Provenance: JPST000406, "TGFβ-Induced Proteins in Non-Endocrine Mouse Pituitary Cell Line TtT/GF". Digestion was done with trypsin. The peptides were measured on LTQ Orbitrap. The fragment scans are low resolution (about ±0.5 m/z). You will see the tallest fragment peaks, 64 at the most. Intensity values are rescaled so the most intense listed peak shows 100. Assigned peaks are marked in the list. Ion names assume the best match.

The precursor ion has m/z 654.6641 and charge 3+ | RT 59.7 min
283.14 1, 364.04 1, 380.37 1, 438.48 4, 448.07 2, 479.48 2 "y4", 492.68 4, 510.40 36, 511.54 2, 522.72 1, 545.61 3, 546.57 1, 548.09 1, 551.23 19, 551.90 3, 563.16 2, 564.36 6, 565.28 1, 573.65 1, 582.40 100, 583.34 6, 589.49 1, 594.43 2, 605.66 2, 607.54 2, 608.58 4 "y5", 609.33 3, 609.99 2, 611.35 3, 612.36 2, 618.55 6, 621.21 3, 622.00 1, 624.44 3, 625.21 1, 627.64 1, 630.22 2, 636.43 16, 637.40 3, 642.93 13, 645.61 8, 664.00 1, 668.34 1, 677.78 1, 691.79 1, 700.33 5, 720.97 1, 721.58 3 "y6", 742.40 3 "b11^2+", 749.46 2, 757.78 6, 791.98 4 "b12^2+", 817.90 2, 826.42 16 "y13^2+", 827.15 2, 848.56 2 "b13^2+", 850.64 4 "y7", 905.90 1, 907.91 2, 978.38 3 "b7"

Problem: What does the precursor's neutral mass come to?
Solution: Result 1960.970 Da; calc: (m/z − 1.00728) × 3.

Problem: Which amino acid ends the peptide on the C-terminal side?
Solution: Lysine, symbol K.

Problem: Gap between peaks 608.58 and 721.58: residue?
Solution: The gap equals 113.00 and corresponds to leucine or isoleucine (L/I), which has a residue mass of 113.08.

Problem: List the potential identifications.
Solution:
1. FYHDWNDK[Label:13C(6)]EIEVLNK[Label:13C(6)], probability 99%

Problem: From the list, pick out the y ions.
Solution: y4, y5, y6, y7 and y13.

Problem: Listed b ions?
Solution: b7, b11, b12 and b13.